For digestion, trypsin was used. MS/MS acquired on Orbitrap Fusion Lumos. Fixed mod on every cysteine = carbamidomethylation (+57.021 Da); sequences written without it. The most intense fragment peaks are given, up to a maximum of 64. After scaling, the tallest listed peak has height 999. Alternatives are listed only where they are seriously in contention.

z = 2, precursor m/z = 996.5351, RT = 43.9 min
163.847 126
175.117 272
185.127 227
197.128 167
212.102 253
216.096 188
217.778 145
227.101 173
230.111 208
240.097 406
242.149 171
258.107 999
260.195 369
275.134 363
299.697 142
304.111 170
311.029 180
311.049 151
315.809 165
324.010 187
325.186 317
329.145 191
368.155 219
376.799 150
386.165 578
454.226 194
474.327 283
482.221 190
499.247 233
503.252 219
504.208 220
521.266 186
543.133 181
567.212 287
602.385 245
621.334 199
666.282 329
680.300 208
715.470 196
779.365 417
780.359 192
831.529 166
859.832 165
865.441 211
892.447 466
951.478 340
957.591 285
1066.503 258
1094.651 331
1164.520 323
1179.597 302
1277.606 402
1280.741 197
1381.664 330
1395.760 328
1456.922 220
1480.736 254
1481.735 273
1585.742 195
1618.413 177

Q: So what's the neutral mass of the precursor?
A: A neutral mass of 1991.056 Da follows from (m/z − 1.00728) × 2.

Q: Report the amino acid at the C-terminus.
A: K (lysine).

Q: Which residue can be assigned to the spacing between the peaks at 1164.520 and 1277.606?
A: The difference is 113.086, which corresponds to leucine or isoleucine (L/I), residue mass 113.084.

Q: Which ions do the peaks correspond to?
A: y2 = 260.195, y4 = 474.327, y5 = 602.385, y6 = 715.470, y8 = 957.591, y9 = 1094.651, b3 = 258.107, b4 = 386.165, b5 = 499.247, b11 = 1164.520, b12 = 1277.606, b3-H2O = 240.097, b4-H2O = 368.155, b5-NH3 = 482.221, a3 = 230.111, int. AEQ = 329.145

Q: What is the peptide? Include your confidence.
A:
1. GAEQIVDNAHEIIQTLIK - 99%

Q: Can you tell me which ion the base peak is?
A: The m/z 258.107 peak is b3, meaning the first 3 residues (GAE), charge 1+.

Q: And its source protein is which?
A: Large ribosomal subunit protein uL1 (rplA, A5FIJ0), residues 181 to 198.

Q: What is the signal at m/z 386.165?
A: For m/z 386.165, the assignment is b4: the first 4 residues (GAEQ), charge 1+.